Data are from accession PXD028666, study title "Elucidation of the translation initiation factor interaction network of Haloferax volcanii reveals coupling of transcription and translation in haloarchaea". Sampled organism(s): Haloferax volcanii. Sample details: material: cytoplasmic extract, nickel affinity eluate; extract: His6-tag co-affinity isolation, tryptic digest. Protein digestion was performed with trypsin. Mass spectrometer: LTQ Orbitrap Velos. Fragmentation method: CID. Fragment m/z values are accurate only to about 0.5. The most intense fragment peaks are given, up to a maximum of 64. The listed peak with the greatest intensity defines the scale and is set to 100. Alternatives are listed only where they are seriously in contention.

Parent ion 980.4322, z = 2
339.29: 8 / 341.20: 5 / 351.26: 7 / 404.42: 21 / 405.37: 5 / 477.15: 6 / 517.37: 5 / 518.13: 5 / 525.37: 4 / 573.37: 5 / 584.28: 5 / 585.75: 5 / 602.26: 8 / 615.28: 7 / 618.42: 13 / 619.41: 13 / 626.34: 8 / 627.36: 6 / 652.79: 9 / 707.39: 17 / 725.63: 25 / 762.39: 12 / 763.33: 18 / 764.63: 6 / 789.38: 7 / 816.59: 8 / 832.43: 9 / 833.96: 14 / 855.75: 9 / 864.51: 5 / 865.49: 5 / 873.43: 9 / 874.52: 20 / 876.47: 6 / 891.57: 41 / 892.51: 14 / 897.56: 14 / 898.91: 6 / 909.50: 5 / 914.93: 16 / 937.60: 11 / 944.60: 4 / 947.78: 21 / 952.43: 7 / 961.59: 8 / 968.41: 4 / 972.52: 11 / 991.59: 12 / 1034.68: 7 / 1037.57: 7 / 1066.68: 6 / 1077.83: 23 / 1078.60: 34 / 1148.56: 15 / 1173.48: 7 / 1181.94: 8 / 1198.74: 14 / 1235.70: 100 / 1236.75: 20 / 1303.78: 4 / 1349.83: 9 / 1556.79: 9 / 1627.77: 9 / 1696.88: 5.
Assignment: FVSDYLSASVENEDDGGR
Confidence in the match: 0.90
PTMs: none; Theoretical neutral mass: 1958.8494 Da; Mass error: +0.2 ppm; Cleavages seen: 6 of 17; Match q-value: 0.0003; Protein: HD domain-containing protein (FQA18_16335, A0A558G785); Location: 21-38; Taxon: Haloferax volcanii; Precursor neutral mass: 1958.850 Da
Explained peaks: 404.42 = y4 | 762.39 = y7 | 891.57 = y8 | 1077.83 = y10 | 1148.56 = y11 | 1235.70 = y12 | 618.42 = y12^2 | 725.63 = b6 | 1198.74 = b11 | 1556.79 = b14 | 873.43 = y8-H2O | 874.52 = y8-NH3 | 1696.88 = y16-NH3 | 707.39 = b6-H2O | 952.43 = b9-H2O | 855.75 = a8 | 405.37 = y4 13C | 892.51 = y8 13C | 1236.75 = y12 13C